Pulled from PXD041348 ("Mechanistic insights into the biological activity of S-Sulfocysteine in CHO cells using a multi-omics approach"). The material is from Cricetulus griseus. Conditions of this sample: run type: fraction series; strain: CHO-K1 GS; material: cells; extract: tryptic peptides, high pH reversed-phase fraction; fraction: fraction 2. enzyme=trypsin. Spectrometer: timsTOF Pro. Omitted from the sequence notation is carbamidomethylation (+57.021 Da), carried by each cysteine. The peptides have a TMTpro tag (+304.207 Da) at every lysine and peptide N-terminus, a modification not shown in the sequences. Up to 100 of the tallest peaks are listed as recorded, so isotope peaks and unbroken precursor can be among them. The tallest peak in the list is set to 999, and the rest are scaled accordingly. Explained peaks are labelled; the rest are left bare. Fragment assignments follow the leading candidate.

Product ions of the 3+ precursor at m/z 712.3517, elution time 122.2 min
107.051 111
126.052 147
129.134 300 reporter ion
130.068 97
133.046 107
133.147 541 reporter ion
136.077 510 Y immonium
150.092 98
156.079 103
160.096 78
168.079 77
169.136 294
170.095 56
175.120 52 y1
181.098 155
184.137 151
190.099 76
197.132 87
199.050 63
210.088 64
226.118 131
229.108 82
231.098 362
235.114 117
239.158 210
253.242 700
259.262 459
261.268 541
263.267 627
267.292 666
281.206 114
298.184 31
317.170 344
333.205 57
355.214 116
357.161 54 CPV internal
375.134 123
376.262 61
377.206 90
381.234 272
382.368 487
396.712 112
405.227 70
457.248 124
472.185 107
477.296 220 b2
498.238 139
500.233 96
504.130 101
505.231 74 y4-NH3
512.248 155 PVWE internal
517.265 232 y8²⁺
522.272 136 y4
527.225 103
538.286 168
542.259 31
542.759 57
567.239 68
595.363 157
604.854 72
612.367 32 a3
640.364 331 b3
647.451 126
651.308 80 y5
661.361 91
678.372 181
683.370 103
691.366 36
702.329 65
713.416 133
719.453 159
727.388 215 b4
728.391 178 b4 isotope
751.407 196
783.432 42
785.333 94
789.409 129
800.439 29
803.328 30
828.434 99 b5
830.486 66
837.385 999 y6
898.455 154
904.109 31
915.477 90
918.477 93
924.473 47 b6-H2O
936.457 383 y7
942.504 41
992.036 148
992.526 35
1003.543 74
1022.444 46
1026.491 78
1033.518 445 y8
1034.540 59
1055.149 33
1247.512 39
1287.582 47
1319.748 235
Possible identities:
#1 ATYSTNCPVWEEAFR	good
Modified residues: only the fixed ones
Calculated mass: 2134.0114 Da
Precursor mass error: +10.2 ppm
Backbone bonds with an ion: 10 of 14
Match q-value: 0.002
Observed mass: 2134.033 Da
Order not fixed by the main ion series: A1-T2, N6-C7, E12-F14